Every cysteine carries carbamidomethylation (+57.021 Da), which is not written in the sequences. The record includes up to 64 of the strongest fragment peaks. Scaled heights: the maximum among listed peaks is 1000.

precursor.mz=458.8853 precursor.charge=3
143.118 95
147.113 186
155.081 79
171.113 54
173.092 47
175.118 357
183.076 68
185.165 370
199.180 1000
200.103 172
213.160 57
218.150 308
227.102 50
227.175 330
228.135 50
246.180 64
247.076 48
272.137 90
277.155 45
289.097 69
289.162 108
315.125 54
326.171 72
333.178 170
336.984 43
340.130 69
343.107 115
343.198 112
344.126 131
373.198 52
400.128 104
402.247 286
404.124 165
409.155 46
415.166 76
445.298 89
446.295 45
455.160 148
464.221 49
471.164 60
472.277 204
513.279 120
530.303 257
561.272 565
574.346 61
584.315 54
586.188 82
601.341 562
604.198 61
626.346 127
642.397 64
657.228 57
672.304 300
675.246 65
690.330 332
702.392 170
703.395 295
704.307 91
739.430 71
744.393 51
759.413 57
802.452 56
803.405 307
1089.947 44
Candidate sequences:
  EACGADAVAQINR: near certain
Chemical formula: C54H91N19O21S
Calculated mass: 1373.6358 Da
Error: -1.2 ppm
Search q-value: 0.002
From protein: Polyprenyl-pyrophosphate binding protein (yceI, Q1LJ50)
Residues whose order the peaks leave open: E1-D6
Assigned peaks:
a2: 173.092
y1: 175.118
b2-H2O: 183.076
y2-NH3: 272.137
int. ACG: 289.097
y2: 289.162
b3-H2O: 343.107
b4-H2O: 400.128
y3: 402.247
int. CGAD: 404.124
b5-H2O: 471.164
y4-NH3: 513.279
y4: 530.303
y5-NH3: 584.315
b6-H2O: 586.188
y5: 601.341
b6: 604.198
b7-H2O: 657.228
b7: 675.246

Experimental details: Material from Cupriavidus metallidurans CH34 was analysed. Conditions of this sample: medium: Tris-buffered mineral salt medium with sodium gluconate. Protein cleavage by trypsin. The mass spectrometer used was Orbitrap Exploris 480, with HCD as the fragmentation method.